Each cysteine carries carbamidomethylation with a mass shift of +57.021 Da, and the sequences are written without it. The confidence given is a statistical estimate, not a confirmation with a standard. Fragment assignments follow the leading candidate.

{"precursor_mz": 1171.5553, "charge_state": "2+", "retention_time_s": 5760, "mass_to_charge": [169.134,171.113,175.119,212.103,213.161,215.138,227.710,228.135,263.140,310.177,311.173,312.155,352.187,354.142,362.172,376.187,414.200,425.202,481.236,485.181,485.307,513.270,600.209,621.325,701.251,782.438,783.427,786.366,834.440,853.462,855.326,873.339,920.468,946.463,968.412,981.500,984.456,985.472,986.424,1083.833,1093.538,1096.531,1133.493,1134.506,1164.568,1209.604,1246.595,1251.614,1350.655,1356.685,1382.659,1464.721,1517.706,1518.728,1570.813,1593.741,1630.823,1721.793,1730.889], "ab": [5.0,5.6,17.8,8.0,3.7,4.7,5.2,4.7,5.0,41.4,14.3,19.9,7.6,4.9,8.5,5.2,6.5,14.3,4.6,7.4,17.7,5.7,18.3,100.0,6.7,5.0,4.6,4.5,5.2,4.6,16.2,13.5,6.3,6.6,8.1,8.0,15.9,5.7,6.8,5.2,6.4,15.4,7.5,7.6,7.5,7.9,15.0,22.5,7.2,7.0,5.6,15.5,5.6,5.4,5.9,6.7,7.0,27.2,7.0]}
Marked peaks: y2 +YK 310.177, y3 +D 425.202, y5 +PV 621.325, y8 +GGV 834.440, y9 +F 981.500, y10 +D 1096.531, y11 +L 1209.604, y12 +F 1356.685, y14 +TL 1570.813, b4 485.181, b5 +D 600.209, b6 +T 701.251, b8 +AT 873.339, b9 +L 986.424, b10 +F 1133.493, b16 1721.793, y17-H2O++ 920.468, b8-H2O 855.326, b9-H2O 968.412, internal TL 215.138, internal GGVP 311.173, internal PVD 312.155, internal DTH 354.142, internal FLD 376.187
Sequence: MDTHDTATLFLDFGGVPVDYK
Estimated probability: 99%
Precursor mass error: +1.0 ppm | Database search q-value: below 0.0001 | Source protein: Oxidoreductase, NAD-dependent (MXAN_6016, Q1CZM2) | Precursor neutral mass: 2341.096 Da

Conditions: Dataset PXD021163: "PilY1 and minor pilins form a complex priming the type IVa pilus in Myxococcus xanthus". organism=Myxococcus xanthus DK 1622. The sample: strain: DK1622 derivative. The peptides come from proteins digested with trypsin. Instrument used: Q Exactive.